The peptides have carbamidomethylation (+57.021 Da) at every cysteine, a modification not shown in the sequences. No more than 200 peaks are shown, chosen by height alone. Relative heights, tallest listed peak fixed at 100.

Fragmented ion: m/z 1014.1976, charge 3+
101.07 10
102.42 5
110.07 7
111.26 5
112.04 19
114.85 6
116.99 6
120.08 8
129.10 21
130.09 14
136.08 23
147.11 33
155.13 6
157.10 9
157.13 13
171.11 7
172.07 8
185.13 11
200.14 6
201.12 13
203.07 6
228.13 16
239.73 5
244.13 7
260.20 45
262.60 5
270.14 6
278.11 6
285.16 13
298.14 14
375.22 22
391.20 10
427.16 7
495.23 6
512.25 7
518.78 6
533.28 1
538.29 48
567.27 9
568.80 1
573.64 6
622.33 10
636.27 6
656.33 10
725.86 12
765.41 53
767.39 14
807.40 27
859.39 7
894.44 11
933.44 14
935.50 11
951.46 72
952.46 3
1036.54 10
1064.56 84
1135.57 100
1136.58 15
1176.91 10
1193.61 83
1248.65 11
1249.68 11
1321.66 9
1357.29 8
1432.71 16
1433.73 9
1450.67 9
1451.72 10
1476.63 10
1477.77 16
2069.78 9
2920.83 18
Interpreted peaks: 147.11 [y1+ +K], 260.20 [y2+ +L], 375.22 [y3+ +D], 538.29 [y4+ +Y], 765.41 [y6+ +NI], 935.50 [y8+ +GI], 568.80 [y10++ +SN], 1193.61 [y11+ +G], 1321.66 [y12+ +Q], 1477.77 [y14+ +GV], 244.13 [b3+ +SGV], 622.33 [b7+], 807.40 [b9+ +NA], 894.44 [b10+ +S], 951.46 [b11+ +G], 1064.56 [b12+ +I], 1135.57 [b13+ +A], 1248.65 [b14+ +L], 725.86 [b16++ +DS], 129.10 [y1-H2O+], 130.09 [y1-NH3+], 1036.54 [y20-H2O++], 933.44 [b11-H2O+], 1432.71 [b16-H2O+], 157.10 [internal GV], 157.13 [internal IA-CO], 171.11 [internal VA], 172.07 [internal NG], 185.13 [internal IA], 200.14 [internal VQ-CO], 201.12 [internal SI], 203.07 [internal DS], 228.13 [internal VQ], 285.16 [internal GVQ], 391.20 [internal NIY], 101.07 [imm. Q], 110.07 [imm. H], 136.08 [imm. Y], 952.46 [b11+ M+1], 1136.58 [b13+ M+1]
Proposed peptides: {"SGVVAAHNASGIALDSIGVQGSNGINIYDLK": 0.99}
PTMs: none
Intensity explained: 77%
Bonds covered: 19 of 30
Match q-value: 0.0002
From protein: NADH oxidase (TPE_0842, S5ZYX1)
Protein positions: 317-347

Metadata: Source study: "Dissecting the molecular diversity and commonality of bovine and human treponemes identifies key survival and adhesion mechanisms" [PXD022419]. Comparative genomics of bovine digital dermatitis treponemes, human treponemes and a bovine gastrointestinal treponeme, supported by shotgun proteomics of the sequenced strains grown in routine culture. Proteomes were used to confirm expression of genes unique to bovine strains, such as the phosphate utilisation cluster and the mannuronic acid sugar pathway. The sample: organism: Treponema pedis; material: cell pellet. Cleavage enzyme: trypsin. For these measurements the instrument was Q Exactive.